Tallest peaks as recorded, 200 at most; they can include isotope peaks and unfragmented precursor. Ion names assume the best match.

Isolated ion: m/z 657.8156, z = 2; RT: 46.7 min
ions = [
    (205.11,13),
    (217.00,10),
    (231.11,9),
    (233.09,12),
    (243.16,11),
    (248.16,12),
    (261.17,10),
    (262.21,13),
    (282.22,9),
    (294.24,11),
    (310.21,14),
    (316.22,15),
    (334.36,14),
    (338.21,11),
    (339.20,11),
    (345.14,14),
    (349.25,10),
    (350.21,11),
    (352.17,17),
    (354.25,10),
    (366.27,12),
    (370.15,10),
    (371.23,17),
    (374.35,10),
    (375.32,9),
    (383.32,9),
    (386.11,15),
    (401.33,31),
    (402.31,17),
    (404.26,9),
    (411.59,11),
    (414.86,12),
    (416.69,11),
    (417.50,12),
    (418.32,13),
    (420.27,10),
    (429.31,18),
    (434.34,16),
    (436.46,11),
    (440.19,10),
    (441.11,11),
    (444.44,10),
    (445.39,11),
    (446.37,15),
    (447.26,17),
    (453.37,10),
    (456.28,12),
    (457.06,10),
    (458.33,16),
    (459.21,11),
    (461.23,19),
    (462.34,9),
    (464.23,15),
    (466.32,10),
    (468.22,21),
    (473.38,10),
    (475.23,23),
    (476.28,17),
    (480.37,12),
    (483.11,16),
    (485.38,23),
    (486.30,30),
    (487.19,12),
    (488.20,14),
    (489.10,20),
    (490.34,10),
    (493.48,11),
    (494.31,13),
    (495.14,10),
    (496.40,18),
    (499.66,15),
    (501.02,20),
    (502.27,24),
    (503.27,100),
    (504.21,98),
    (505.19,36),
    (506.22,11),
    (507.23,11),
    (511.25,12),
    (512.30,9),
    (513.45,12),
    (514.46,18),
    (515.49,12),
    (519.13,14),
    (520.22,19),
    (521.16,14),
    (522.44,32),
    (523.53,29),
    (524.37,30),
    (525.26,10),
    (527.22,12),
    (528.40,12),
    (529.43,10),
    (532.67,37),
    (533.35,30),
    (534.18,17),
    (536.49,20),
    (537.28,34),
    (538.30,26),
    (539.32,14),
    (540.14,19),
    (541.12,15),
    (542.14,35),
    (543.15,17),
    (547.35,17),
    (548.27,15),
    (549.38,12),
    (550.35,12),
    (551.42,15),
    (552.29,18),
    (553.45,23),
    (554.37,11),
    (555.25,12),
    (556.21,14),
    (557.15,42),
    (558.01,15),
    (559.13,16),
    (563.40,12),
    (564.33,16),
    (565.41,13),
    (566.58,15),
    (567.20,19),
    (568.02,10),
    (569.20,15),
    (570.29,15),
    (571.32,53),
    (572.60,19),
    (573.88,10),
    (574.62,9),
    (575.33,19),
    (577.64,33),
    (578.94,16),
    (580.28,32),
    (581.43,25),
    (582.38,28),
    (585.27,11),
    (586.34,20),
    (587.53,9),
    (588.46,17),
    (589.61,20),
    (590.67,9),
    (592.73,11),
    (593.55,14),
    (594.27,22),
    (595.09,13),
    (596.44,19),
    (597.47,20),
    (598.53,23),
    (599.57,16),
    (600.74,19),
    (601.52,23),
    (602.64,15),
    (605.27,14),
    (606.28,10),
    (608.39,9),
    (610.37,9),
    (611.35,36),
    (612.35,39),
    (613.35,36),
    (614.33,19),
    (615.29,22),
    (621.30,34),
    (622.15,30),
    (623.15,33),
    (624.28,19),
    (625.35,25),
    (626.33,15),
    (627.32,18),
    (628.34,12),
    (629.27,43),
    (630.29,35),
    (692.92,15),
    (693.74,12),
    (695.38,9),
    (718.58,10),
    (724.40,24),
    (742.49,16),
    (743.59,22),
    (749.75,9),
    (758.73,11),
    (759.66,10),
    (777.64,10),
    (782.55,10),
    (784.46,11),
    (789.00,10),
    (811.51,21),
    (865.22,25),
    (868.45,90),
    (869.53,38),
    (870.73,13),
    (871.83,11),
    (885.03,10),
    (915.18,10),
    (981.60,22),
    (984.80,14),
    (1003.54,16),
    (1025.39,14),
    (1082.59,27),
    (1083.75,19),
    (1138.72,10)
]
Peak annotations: 294.24 = y2 +FK, 524.37 = y4 +DD, 623.15 = y5 +V, 724.40 = y6 +T, 811.51 = y7 +S, 868.45 = y8 +G, 981.60 = y9 +L, 1082.59 = y10 +T, 542.14 = y10(2+), 233.09 = b2 +TM, 447.26 = b4 +TL, 205.11 = a2, 525.26 = y4 13C, 869.53 = y8 13C, 1083.75 = y10 13C
Rank 1: TMTLGSTVDDFK, probability 99%
Monoisotopic mass: 1313.6173 Da
Intensity explained: 11%
Cleavages seen: 8 of 11
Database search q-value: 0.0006
Taxon: Trypanosoma cruzi
Neutral mass: 1313.617 Da
Order not shown by the fragments: T1-M2, F11-K12

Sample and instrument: Organism of origin: Trypanosoma cruzi Dm28c. Proteolysis was carried out with trypsin. Recorded on LTQ Orbitrap XL ETD. Fragment masses are of low resolution, good to about 0.5 m/z.